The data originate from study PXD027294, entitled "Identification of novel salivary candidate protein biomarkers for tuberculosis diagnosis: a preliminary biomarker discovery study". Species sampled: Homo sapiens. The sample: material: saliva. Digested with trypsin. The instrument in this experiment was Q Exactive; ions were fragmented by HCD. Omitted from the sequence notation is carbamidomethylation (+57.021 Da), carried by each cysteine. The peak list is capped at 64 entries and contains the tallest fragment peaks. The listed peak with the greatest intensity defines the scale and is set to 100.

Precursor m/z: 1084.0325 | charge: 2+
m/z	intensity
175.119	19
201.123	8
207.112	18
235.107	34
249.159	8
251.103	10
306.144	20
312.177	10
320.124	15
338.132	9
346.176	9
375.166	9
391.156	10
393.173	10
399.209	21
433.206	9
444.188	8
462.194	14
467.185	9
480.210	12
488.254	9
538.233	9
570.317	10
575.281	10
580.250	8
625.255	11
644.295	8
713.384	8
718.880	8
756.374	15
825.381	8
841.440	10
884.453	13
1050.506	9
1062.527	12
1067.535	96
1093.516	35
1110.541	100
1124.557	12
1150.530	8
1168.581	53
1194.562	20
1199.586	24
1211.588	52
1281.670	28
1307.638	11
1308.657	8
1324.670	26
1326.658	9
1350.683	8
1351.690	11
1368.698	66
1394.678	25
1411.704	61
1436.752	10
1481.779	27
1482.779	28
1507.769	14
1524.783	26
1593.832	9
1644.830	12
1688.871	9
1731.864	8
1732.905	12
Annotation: {"175.119": "y1 +R", "312.177": "y2 +H", "399.209": "y3 +S", "884.453": "y6 +QWK[+43.0058]", "1110.541": "y8 +PE", "1211.588": "y9 +T", "1324.670": "y10 +L", "1411.704": "y11 +S", "1524.783": "y12 +L", "235.107": "b2 +YA", "306.144": "b3 +A", "393.173": "b4 +S", "480.210": "b5 +S", "1093.516": "y8-NH3", "1194.562": "y9-NH3", "1307.638": "y10-NH3", "1394.678": "y11-NH3", "1507.769": "y12-NH3", "375.166": "b4-H2O", "462.194": "b5-H2O", "625.255": "b6-H2O", "825.381": "b8-H2O", "207.112": "a2", "201.123": "internal-LS", "251.103": "internal-SY", "320.124": "internal-SSY-H2O", "338.132": "internal-SSY", "444.188": "internal-EQW"}
First choice: YAASSYLSLTPEQWK[+43.0058]SHR
Chance of being right: 90%
Chemical formula: C97H143N27O30; Precursor mass error: +0.5 ppm; Share of listed intensity explained: 51%; Backbone bonds with an ion: 13 of 17; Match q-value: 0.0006; Precursor neutral mass: 2166.050 Da; Residues whose order the peaks leave open: Y1-A2, P11-E12, Q13-K15